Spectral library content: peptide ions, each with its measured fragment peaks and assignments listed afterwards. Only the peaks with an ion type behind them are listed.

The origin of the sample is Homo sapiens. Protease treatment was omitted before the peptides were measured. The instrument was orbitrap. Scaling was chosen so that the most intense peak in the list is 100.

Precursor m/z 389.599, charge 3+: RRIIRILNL
112.087,3 = immonium R-17
132.102,10 = y1
157.108,6 = b2^2+
213.651,2 = b3^2+
229.118,2 = y2-17
246.145,3 = y2
270.193,2 = b4^2+
395.779,9 = b6-18^2+
409.267,3 = b3-17
497.337,3 = y8-17^2+
522.352,3 = b4-17
628.414,2 = y5
678.455,71 = b5-17
695.478,25 = b5
741.496,4 = y6
791.535,53 = b6-17
854.581,3 = y7
893.652,21 = a7
904.620,41 = b7-17
921.647,25 = b7
1018.664,40 = b8-17
1166.783,100 = precursor
Reliability: 99%

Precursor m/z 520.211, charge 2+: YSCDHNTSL
110.071,23 = immonium H
132.102,11 = y1
136.076,100 = immonium Y
201.124,5 = y2-18
219.134,5 = y2
223.108,13 = a2
251.103,3 = b2
356.102,5 = internal-CDH
443.134,6 = internal-SCDH
470.145,4 = internal-CDHN
571.284,2 = y5
578.204,3 = a5
606.198,3 = b5
720.240,4 = b6
821.287,2 = b7
858.344,2 = y8-18
859.324,2 = y8-17
876.353,5 = y8
Reliability: 99%

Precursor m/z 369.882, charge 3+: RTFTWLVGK
120.081,100 = immonium F
129.102,23 = y1-18
147.113,11 = y1
159.092,41 = immonium W
186.124,8 = y2-18
204.134,34 = y2
258.156,6 = b2
293.174,3 = y5-17^2+
303.202,18 = y3
352.213,3 = y6^2+
377.229,10 = a3
405.224,15 = b3
416.285,9 = y4
478.277,13 = a4
488.262,10 = b4-18
506.272,16 = b4
602.368,2 = y5
664.357,15 = a5
674.345,1 = b5-18
692.351,7 = b5
Reliability: 99%